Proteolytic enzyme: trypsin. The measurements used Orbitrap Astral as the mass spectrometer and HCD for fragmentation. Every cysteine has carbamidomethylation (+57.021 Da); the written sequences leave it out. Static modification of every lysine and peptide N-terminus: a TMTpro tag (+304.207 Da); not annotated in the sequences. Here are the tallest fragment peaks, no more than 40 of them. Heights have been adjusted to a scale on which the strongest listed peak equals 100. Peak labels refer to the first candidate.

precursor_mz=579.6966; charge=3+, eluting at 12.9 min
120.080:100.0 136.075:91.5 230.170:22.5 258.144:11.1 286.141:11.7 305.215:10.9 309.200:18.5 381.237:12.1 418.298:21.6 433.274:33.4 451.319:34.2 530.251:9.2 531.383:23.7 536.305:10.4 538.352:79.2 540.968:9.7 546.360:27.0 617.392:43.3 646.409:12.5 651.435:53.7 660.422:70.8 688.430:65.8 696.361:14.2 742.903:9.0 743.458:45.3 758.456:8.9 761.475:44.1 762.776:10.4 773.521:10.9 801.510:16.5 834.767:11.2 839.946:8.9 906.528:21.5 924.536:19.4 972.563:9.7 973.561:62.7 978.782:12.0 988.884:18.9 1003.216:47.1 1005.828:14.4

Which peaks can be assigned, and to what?
286.141 -> internal LGD | 305.215 -> cleaved tag | 433.274 -> b1 | 451.319 -> y1 | 538.352 -> y2 | 546.360 -> b2 | 617.392 -> b3 | 651.435 -> y3 | 688.430 -> b4 | 773.521 -> a5 | 801.510 -> b5 | 973.561 -> b7

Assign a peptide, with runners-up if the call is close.
QLAALGDILSK
Match confidence: 0.99

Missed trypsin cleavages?
No site was missed.

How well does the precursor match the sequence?
Theoretical m/z = 579.6970, thus error = -0.8 ppm.

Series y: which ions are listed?
y1, y2 and y3.

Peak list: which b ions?
b1, b2, b3, b4, b5 and b7.